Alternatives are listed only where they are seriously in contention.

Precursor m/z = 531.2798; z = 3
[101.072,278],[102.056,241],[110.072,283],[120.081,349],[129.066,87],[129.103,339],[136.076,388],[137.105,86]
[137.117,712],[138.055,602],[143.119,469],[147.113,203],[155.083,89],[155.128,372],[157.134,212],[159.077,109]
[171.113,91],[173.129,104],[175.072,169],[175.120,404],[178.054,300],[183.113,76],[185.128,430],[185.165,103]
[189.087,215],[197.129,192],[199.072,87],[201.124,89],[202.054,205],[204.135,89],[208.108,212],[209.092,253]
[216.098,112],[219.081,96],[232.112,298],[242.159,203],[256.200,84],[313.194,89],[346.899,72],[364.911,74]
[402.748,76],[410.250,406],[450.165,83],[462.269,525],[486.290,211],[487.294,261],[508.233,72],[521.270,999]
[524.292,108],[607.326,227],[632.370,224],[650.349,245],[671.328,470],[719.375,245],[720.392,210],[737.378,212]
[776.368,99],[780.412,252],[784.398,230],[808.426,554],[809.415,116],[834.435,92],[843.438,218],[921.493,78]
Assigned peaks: 137.117 = y1-18, 808.426 = b8, 671.328 = y6, 410.250 = y4, 155.128 = y1, 719.375 = b7-18, 650.349 = b6, 784.398 = y7, 607.326 = y6-64, 737.378 = b7, 242.159 = y2, 524.292 = y5, 313.194 = y3, 921.493 = b9
Matches:
- R[Label:13C(6)15N(4)]PISADSAIM[Oxidation]NPASK[Label:13C(6)15N(2)] (very high)
PTMs: a heavy SILAC label on R1, oxidation on M10 and a heavy SILAC label on K15
Formula: C53[13C]12H112N14[15N]6O23S
Monoisotopic mass: 1590.8155 Da
Precursor mass error: +1.3 ppm
Bond coverage: 9 of 14
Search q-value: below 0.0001
Residues the ladder does not order: R1-D6

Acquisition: The enzyme used for digestion was trypsin. Mass spectrometer: Q Exactive. Fragmentation method: HCD.